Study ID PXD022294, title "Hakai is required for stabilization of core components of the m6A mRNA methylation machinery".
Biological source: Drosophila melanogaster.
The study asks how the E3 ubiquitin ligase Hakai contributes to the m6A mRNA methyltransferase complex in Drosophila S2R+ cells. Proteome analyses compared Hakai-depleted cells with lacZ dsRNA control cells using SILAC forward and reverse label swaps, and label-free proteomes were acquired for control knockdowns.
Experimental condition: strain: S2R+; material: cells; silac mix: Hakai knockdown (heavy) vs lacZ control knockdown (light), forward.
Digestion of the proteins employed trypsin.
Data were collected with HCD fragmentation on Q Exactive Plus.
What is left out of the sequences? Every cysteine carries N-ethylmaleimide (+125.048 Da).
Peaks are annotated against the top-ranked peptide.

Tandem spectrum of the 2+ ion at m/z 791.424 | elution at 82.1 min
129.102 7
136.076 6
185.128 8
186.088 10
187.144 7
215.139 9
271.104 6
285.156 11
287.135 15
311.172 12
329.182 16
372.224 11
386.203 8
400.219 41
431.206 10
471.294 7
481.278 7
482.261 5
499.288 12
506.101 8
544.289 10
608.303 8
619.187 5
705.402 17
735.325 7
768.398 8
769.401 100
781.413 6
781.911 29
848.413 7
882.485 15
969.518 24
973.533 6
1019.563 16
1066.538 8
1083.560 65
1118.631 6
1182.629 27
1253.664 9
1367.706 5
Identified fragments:
ion	m/z
y3	431.21
y4	544.29
y6	769.40
y7	882.49
y8	969.52
y9	1083.56
y10	1182.63
y11	1253.66
y12	1367.71
b2	215.14
b3	329.18
b4	400.22
b5	499.29
y6-CH4SO	705.40
y9-CH4SO	1019.56
y9-NH3	1066.54
y10-CH4SO	1118.63
b3-H2O	311.17
b5-H2O	481.28
b5-NH3	482.26
a2	187.14
a4	372.22
a5	471.29
int(NA)	186.09
int(NAV)	285.16
int(TNA)	287.14
int(TNAV)	386.20
Top hit: LTNAVNSLPQLM[Oxidation]EK[Label:13C(6)15N(2)], very strong, 99%
Monoisotopic mass: 1580.8323 Da
Matched intensity: 81%
Backbone bonds with an ion: 9 of 13
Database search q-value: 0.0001
Protein's organism: Drosophila melanogaster
Order taken from the database: L1-T2, P9-Q10, M12-K14